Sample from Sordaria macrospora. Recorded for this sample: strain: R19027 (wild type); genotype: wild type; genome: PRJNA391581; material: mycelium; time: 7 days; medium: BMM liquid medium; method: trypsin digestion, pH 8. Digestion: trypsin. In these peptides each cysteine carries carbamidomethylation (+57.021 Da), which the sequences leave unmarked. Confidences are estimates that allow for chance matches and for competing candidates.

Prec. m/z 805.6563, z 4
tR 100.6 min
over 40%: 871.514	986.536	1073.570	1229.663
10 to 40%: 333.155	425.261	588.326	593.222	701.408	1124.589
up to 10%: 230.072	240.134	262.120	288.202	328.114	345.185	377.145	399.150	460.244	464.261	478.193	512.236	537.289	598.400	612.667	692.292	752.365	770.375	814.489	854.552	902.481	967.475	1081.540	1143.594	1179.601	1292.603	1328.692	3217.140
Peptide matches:
1) FANPDDALKEVVDTFNDVGVSN(deam)GIIYHLR 0.90
Modified residues: deamidation on N22
Formula: C144H219N37O47
Calculated mass: 3218.5884 Da
Mass error: +2.4 ppm
Intensity explained: 77%
Backbone bonds with an ion: 10 of 28
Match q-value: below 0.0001
Protein match: ubiquitinyl hydrolase 1 (SMACR_01285, A0A8S8ZWC0)
Residues whose order the peaks leave open: F1-N3, P4-V18, G19-V20, L28-R29
Assigned peaks:
262.12	internal FN
288.20	y2+
328.11	internal PDD
333.16	b3+
377.15	internal FND
399.15	internal PDDA
425.26	y3+
478.19	internal DTFN
512.24	internal PDDAL
537.29	y9++
588.33	y4+
701.41	y5+
814.49	y6+
871.51	y7+
986.54	y8+
1073.57	y9+
1179.60	y21-H2O++
1229.66	y11+